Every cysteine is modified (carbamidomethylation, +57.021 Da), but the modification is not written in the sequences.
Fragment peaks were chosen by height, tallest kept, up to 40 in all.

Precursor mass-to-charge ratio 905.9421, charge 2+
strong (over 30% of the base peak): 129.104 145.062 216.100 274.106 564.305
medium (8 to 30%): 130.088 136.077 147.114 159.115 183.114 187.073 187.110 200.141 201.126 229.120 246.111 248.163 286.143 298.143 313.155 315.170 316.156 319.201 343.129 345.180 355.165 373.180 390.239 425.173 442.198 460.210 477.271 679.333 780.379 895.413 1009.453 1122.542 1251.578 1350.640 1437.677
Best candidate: unknown

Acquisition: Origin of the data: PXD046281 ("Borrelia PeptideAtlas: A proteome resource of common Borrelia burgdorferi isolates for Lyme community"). The sample derives from Borreliella burgdorferi.